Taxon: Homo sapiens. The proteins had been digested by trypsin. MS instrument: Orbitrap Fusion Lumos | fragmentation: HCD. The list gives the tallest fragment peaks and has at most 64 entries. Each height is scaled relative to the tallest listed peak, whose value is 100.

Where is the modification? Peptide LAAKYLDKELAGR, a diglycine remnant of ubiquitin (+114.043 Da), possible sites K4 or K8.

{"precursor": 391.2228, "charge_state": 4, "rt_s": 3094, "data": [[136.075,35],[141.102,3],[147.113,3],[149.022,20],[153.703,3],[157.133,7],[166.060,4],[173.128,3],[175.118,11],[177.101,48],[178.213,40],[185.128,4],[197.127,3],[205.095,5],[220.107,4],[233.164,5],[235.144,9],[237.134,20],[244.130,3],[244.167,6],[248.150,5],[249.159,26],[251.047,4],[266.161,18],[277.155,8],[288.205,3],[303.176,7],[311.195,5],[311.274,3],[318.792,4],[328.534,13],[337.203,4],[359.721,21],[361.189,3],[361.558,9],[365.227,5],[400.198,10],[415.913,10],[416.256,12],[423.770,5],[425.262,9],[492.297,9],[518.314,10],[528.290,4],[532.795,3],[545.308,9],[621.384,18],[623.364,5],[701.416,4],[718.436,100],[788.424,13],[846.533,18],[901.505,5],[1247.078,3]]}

The peptide is LAAK[+114.0429]YLDKELAGR, with the modification on K4. K4 accounts for y6(2+) at 337.203, y7 at 788.424 and y8 at 901.505, which K8 cannot do.

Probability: 99%
Ion assignments:
- y1, 175.118
- y3, 303.176
- y4, 416.256
- y5, 545.308
- y6(2+), 337.203
- y7, 788.424
- y8, 901.505
- y9(2+), 532.795
- b2, 185.128
- a2, 157.133
- Y immonium, 136.075
Apparently also in the isolation window: GFIYVHKPPVHIR, 4+, precursor 391.48. Ions: b2 205.095, y3 425.262, y5 621.384, y6 718.436, y7 846.533